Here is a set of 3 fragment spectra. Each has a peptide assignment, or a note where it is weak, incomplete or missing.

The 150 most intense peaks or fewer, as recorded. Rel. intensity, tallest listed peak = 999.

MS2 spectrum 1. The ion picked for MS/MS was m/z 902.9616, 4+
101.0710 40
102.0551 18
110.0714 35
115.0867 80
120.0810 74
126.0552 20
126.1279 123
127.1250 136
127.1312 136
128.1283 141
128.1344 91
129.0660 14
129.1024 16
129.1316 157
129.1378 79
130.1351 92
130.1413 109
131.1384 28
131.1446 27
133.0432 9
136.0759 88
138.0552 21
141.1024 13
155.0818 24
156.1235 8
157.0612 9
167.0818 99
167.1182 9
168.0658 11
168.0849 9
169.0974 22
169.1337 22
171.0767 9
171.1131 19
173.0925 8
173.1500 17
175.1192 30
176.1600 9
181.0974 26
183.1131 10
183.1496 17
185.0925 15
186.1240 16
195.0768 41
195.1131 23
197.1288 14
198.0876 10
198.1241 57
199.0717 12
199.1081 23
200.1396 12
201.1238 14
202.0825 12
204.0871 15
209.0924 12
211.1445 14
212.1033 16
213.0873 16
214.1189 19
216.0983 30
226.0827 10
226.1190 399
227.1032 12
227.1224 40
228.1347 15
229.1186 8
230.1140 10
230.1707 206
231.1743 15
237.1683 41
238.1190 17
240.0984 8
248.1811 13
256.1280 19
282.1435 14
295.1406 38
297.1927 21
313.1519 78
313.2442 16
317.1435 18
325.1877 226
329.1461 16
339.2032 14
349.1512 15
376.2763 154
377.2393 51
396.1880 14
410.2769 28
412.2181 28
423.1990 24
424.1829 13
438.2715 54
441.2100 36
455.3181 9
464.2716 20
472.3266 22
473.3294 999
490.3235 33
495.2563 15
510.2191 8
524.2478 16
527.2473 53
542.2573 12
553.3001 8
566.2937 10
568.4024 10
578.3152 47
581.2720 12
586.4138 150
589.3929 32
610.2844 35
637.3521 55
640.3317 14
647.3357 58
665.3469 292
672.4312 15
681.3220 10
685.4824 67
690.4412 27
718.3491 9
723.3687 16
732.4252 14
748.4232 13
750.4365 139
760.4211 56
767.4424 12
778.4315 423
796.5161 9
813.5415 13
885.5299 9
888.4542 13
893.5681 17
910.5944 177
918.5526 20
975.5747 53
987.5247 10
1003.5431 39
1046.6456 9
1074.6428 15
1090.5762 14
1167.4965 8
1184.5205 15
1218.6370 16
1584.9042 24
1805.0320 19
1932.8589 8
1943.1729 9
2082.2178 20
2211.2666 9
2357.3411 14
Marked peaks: 376.2763 = y1 +K(tmt), 473.3294 = y2 +P, 237.1683 = y2++, 586.4138 = y3 +I, 685.4824 = y4 +V, 813.5415 = y5 +Q, 910.5944 = y6 +P, 377.2393 = b1 +(tmt)-F, 464.2716 = b2 +S, 578.3152 = b3 +N, 665.3469 = b4 +S, 778.4315 = b5 +I, 1003.5431 = b7 +PQ, 1090.5762 = b8 +S, 1218.6370 = b9 +Q, 455.3181 = y2-H2O, 568.4024 = y3-H2O, 796.5161 = y5-NH3, 893.5681 = y6-NH3, 1805.0320 = y15-H3PO4, 647.3357 = b4-H2O, 760.4211 = b5-H2O, 637.3521 = a4, 750.4365 = a5, 155.0818 = int(TA-H2O), 171.1131 = int(PT-CO), 173.0925 = int(TA), 181.0974 = int(PT-H2O), 183.1131 = int(SI-H2O), 183.1496 = int(IP-CO), 186.1240 = int(NV-CO), 198.0876 = int(QS-H2O), 198.1241 = int(PQ-CO), 199.1081 = int(PT), 200.1396 = int(QV-CO), 201.1238 = int(SI), 202.0825 = int(SN), 211.1445 = int(IP), 212.1033 = int(QT-H2O), 214.1189 = int(NV), 216.0983 = int(QS), 226.1190 = int(PQ), 228.1347 = int(QV), 229.1186 = int(DL), 230.1140 = int(QT), 295.1406 = int(PQS-H2O), 313.1519 = int(PQS), 317.1435 = int(SQT), 325.1877 = int(PQV), 329.1461 = int(NVD), 339.2032 = int(IPQ), 412.2181 = int(NSIP), 438.2715 = int(LPQV), 441.2100 = int(PQSQ), 527.2473 = int(PTNVD), 542.2573 = int(PQSQT), 640.3317 = int(PTNVDL), 101.0710 = Imm-Q, 102.0551 = Imm-E, 120.0810 = Imm-F, 230.1707 = intact tag, 126.1279 = reporter ion, 127.1250 = reporter ion, 127.1312 = reporter ion, 128.1283 = reporter ion, 128.1344 = reporter ion, 129.1316 = reporter ion, 129.1378 = reporter ion, 130.1351 = reporter ion, 130.1413 = reporter ion, 131.1384 = reporter ion, 131.1446 = reporter ion, 227.1224 = int(PQ) iso1, 231.1743 = intact tag iso1
Candidates, best first:
* (tmt)-FSNSIPQSQTGNSETAT(ph)PTNVDLPQVIPK(tmt) | tentative
* (tmt)-FSNSIPQSQTGNSET(ph)ATPTNVDLPQVIPK(tmt) | doubtful
* (tmt)-FSNSIPQSQTGNS(ph)ETATPTNVDLPQVIPK(tmt) | doubtful
* (tmt)-FSNSIPQSQTGNSETATPT(ph)NVDLPQVIPK(tmt) | doubtful
Positional isomers that this scan does not fully resolve.
Precursor neutral mass: 3607.817 Da

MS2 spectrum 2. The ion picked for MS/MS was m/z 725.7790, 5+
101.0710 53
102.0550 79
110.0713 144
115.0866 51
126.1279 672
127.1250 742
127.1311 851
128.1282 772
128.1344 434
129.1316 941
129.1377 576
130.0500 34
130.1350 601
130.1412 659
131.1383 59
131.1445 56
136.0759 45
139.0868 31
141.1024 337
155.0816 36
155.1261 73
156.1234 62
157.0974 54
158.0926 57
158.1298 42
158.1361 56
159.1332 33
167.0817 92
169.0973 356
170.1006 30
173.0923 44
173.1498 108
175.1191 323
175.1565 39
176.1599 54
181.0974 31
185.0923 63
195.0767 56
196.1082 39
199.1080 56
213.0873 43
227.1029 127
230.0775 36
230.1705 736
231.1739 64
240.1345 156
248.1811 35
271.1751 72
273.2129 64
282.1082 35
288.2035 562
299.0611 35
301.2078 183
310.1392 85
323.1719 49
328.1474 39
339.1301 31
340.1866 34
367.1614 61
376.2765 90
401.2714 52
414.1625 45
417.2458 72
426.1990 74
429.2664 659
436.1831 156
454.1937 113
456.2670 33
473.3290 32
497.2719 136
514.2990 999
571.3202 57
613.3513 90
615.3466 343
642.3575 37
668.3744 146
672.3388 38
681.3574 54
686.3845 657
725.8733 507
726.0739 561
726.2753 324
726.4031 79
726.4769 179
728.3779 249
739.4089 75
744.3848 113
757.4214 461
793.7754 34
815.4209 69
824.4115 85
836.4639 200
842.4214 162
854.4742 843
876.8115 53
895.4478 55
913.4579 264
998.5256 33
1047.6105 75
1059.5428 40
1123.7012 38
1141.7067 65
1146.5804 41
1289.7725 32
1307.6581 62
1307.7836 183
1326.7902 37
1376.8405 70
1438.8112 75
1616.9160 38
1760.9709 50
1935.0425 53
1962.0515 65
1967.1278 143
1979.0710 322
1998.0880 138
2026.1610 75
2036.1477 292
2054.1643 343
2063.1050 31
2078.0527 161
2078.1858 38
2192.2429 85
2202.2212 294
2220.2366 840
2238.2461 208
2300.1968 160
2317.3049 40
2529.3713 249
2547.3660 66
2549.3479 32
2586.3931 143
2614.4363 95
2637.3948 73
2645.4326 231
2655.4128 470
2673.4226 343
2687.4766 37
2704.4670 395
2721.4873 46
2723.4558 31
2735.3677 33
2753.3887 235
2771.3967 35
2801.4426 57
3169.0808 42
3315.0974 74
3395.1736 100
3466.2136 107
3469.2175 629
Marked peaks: 175.1191 = y1 +R, 288.2035 = y2 +I, 417.2458 = y3 +E, 514.2990 = y4 +P, 615.3466 = y5 +T, 686.3845 = y6 +A, 757.4214 = y7 +A, 854.4742 = y8 +P, 998.5256 = y10 +GS, 1307.6581 = y13 +PPD, 301.2078 = b1 +(tmt)-A, 429.2664 = b2 +Q, 613.3513 = b4 +PS, 728.3779 = b5 +D, 842.4214 = b6 +N, 913.4579 = b7 +A, 1438.8112 = b10 +PAK(tmt), 1967.1278 = b13 +GNK(tmt), 2054.1643 = b14 +S, 2771.3967 = b21, 158.0926 = y1-NH3, 271.1751 = y2-NH3, 497.2719 = y4-NH3, 668.3744 = y6-H2O, 739.4089 = y7-H2O, 836.4639 = y8-H2O, 2614.4363 = y22-H3PO4, 824.4115 = b6-H2O, 2036.1477 = b14-H2O, 2220.2366 = b16-H3PO4, 2300.1968 = b16-H2O, 2317.3049 = b17-H3PO4, 2529.3713 = b19-H3PO4, 2586.3931 = b20-H3PO4, 2673.4226 = b21-H3PO4, 2753.3887 = b21-H2O, 273.2129 = a1, 401.2714 = a2, 2026.1610 = a14, 141.1024 = int(AP-CO), 155.0816 = int(AT-H2O), 157.0974 = int(PS-CO), 167.0817 = int(PS-H2O), 169.0973 = int(AP), 173.0923 = int(AT), 181.0974 = int(TP-H2O), 185.0923 = int(PS), 199.1080 = int(TP), 213.0873 = int(PD), 227.1029 = int(PE), 230.0775 = int(DN), 240.1345 = int(APA), 310.1392 = int(PPD), 340.1866 = int(PEI), 367.1614 = int(PPDG), 414.1625 = int(PSDN), 454.1937 = int(PPDGS), 101.0710 = Imm-Q, 102.0550 = Imm-E, 230.1705 = intact tag, 126.1279 = reporter ion, 127.1250 = reporter ion, 127.1311 = reporter ion, 128.1282 = reporter ion, 128.1344 = reporter ion, 129.1316 = reporter ion, 129.1377 = reporter ion, 130.1350 = reporter ion, 130.1412 = reporter ion, 131.1383 = reporter ion, 131.1445 = reporter ion, 170.1006 = int(AP) iso1, 231.1739 = intact tag iso1
Candidates, best first:
* (tmt)-AQPSDNAPAK(tmt)GNK(tmt)SPS(ph)PPDGSPAATPEIR | tentative
* (tmt)-AQPSDNAPAK(tmt)GNK(tmt)SPSPPDGS(ph)PAATPEIR | tentative
* (tmt)-AQPSDNAPAK(tmt)GNK(tmt)S(ph)PSPPDGSPAATPEIR | doubtful
Positional isomers that this scan does not fully resolve.
Precursor neutral mass: 3623.859 Da

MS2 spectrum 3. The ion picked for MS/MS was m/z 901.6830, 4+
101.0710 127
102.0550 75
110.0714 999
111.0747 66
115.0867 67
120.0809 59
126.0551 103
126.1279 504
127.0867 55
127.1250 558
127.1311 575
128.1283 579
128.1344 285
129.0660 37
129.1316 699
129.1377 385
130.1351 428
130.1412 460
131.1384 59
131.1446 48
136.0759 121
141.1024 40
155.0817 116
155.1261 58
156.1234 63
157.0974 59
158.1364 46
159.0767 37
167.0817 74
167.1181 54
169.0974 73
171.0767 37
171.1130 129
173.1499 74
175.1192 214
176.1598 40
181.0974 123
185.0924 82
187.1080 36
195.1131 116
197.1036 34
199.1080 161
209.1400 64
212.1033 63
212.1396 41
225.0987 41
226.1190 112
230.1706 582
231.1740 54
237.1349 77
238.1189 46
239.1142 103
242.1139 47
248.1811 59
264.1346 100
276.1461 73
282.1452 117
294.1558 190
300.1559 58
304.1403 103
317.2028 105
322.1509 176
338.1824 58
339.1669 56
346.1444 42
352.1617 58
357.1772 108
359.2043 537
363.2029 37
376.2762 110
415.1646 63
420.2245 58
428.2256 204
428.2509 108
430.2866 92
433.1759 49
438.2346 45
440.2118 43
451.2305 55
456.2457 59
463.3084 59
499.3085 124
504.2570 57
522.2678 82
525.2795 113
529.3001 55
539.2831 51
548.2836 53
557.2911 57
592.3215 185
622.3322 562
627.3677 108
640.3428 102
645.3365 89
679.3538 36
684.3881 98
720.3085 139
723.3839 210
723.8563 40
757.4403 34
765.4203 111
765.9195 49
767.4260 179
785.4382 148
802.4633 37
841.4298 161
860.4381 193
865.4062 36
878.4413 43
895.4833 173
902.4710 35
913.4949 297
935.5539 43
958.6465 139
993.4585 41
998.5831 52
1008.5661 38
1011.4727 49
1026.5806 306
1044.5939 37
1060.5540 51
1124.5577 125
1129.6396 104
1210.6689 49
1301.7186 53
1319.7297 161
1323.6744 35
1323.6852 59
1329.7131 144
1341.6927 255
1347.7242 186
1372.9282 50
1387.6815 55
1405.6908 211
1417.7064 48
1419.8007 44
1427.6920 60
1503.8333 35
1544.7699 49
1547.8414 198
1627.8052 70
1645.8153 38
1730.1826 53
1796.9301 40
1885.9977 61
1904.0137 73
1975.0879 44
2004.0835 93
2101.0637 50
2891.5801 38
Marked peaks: 175.1192 = y1 +R, 359.2043 = y3 +PS, 720.3085 = y6 +PPS(ph), 317.2028 = b1 +(tmt)-S, 430.2866 = b2 +L, 1011.4727 = b7, 1124.5577 = b8 +L, 1544.7699 = b12, 1645.8153 = b13 +T, 2101.0637 = b18, 428.2256 = y4-H3PO4, 525.2795 = y5-H3PO4, 622.3322 = y6-H3PO4, 723.3839 = y7-H3PO4, 860.4381 = y8-H3PO4, 1060.5540 = y10-H3PO4, 1405.6908 = y13-H3PO4, 499.3085 = b3-H3PO4, 627.3677 = b4-H3PO4, 684.3881 = b5-H3PO4, 785.4382 = b6-H3PO4, 865.4062 = b6-H2O, 913.4949 = b7-H3PO4, 993.4585 = b7-H2O, 1026.5806 = b8-H3PO4, 1210.6689 = b10-H3PO4, 1347.7242 = b11-H3PO4, 1427.6920 = b11-H2O, 1547.8414 = b13-H3PO4, 1627.8052 = b13-H2O, 1904.0137 = b17-H3PO4, 157.0974 = int(GV), 159.0767 = int(GT), 167.0817 = int(PS-H2O), 167.1181 = int(PP-CO), 171.1130 = int(TP-CO), 181.0974 = int(TP-H2O), 185.0924 = int(PS), 195.1131 = int(PP), 197.1036 = int(SH-CO), 199.1080 = int(TP), 209.1400 = int(HV-CO), 225.0987 = int(SH), 237.1349 = int(HV), 239.1142 = int(HT), 282.1452 = int(TPT-H2O), 300.1559 = int(TPT), 304.1403 = int(PSH-H2O), 322.1509 = int(PSH), 338.1824 = int(HVT), 346.1444 = int(PTM(ox)), 357.1772 = int(PTTG), 433.1759 = int(PTM(ox)S), 456.2457 = int(PTTGV), 522.2678 = int(PSHVT), 101.0710 = Imm-Q, 110.0714 = Imm-H, 230.1706 = intact tag, 126.1279 = reporter ion, 127.1250 = reporter ion, 127.1311 = reporter ion, 128.1283 = reporter ion, 128.1344 = reporter ion, 129.1316 = reporter ion, 129.1377 = reporter ion, 130.1351 = reporter ion, 130.1412 = reporter ion, 131.1384 = reporter ion, 131.1446 = reporter ion, 111.0747 = Imm-H iso1, 231.1740 = intact tag iso1
Candidates, best first:
* (tmt)-SLS(ph)QGTQLPSHVTPTTGVPTM(ox)SLHTPPS(ph)PSR | fairly confident
* (tmt)-SLSQGT(ph)QLPSHVTPTTGVPTM(ox)SLHTPPS(ph)PSR | doubtful
Positional isomers that this scan does not fully resolve.
Modifications: a TMT 6/10/11-plex tag on the N-terminus, phosphorylation on S3, oxidation on M21 and phosphorylation on S28
Precursor error: -0.4 ppm
Bond coverage: 10 of 30
Precursor neutral mass: 3602.703 Da
Residues the ladder does not order: S3-Q7, P9-V12, P14-V18, P19-T25, P26-S28, P29-S30

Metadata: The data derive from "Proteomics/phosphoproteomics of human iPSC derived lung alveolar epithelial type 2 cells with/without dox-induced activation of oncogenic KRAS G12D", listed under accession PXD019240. The sample derives from Homo sapiens. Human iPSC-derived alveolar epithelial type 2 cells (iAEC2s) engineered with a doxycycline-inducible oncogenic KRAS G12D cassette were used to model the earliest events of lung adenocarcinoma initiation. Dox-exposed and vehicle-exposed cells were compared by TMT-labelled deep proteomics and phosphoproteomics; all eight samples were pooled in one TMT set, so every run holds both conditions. Experimental condition: strain: iPSC line with NKX2-1 GFP and SFTPC tdTomato reporters; material: iPSC-derived alveolar epithelial type 2 cells; genotype: doxycycline-inducible KRAS G12D in AAVS1; extract: phosphopeptide enrichment; tmt mix: doxycycline vs vehicle. Enzyme used for proteolysis: trypsin. MS used: Q Exactive HF-X. Fragment m/z values are singly charged equivalents where a charge could be assigned, and as recorded otherwise.